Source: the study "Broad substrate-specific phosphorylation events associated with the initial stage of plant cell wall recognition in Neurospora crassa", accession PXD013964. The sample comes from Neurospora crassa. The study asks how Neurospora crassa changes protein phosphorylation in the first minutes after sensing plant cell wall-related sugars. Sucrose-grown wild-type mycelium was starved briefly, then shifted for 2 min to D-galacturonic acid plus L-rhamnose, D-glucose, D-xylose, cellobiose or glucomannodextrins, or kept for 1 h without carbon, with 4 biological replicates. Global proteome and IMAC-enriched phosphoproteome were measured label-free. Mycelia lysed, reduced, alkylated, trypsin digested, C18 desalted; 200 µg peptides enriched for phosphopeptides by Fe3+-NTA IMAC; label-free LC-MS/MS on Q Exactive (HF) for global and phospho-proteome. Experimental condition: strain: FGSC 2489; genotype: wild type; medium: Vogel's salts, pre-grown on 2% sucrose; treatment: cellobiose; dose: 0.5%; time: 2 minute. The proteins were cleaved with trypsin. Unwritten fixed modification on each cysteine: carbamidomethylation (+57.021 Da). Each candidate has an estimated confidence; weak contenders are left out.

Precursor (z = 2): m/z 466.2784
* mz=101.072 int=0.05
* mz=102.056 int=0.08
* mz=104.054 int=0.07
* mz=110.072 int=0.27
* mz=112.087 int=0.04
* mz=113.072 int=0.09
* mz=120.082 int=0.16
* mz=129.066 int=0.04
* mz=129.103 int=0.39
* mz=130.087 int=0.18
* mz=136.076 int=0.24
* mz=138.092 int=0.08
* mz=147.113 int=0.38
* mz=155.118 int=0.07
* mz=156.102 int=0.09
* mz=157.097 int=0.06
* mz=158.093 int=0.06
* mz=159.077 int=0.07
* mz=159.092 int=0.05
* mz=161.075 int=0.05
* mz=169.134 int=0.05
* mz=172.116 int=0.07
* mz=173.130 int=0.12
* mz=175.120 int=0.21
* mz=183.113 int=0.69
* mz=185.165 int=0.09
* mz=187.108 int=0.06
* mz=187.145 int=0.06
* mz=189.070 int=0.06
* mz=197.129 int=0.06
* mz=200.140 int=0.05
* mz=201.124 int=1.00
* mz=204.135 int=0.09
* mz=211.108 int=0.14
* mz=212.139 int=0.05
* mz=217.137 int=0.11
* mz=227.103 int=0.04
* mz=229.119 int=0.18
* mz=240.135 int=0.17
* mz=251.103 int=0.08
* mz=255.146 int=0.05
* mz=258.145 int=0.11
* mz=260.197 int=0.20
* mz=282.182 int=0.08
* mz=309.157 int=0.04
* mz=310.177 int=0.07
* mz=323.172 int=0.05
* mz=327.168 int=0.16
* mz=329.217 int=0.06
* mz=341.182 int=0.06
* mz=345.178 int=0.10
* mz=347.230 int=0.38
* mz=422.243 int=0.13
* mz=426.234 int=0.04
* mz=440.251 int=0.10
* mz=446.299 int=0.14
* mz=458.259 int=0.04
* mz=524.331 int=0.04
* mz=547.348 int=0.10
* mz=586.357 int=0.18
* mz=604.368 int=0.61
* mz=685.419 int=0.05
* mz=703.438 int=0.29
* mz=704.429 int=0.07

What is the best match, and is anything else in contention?
EVVGTVSLK
Estimated probability: 0.99

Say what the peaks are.
102.056  a1
129.103  y1-H2O
130.087  y1-NH3
147.113  y1
157.097  int VG
159.077  int GT
187.108  int VS
201.124  a2
211.108  b2-H2O
229.119  b2
240.135  int VGT-H2O
258.145  int VGT
260.197  y2
310.177  b3-H2O
329.217  y3-H2O
345.178  int GTVS
347.230  y3
446.299  y4
547.348  y5
586.357  y6-H2O
604.368  y6
703.438  y7

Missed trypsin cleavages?
Missed cleavages: none.

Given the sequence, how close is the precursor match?
Using the theoretical m/z of 466.2766, one obtains an error of +3.9 ppm.

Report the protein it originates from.
Large ribosomal subunit protein uL11m (mrpl19, Q7RX40), residues 110 to 118.

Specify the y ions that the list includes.
y1, y2, y3, y4, y5, y6 and y7.